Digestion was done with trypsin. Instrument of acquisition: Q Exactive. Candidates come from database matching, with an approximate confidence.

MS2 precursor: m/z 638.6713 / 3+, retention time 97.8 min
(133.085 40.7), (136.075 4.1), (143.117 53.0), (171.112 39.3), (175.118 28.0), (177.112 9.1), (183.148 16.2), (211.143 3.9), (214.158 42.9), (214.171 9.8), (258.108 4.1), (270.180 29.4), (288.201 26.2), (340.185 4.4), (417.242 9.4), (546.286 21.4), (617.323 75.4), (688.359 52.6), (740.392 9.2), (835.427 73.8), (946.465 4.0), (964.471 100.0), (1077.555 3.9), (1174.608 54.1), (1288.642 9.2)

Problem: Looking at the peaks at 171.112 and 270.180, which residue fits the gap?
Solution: Measured gap 99.068 versus residue mass 99.068: a match to valine (V).

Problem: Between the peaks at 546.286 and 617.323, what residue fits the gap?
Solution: Peak-to-peak difference 71.037; matches alanine (A), residue mass 71.037.

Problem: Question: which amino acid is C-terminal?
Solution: Arginine, symbol R.

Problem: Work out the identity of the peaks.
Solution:
175.118,y1 +R
288.201,y2 +L
417.242,y3 +Q[Deamidated]
546.286,y4 +E
617.323,y5 +A
688.359,y6 +A
835.427,y7 +F
964.471,y8 +E
1077.555,y9 +L
1174.608,y10 +P
1288.642,y11 +N
171.112,b2 +GL
270.180,b3 +V
740.392,b8
946.465,y8-H2O
143.117,a2
183.148,int(PL-CO)
211.143,int(PL)
258.108,int(AEG)
340.185,int(PLE)

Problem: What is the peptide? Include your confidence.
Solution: GLVAEGVNPLEFAAEQ[Deamidated]LR
ID confidence: 0.99
Close rivals: none close

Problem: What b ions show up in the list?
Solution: b2, b3 and b8.

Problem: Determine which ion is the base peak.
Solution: Peak m/z 964.471 -> y8: the last 8 residues (EFAAEQLR), charge 1+.

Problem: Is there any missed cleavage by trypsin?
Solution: None present.

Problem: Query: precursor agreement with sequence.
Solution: The m/z calculates to 638.6704, so the error is +1.4 ppm.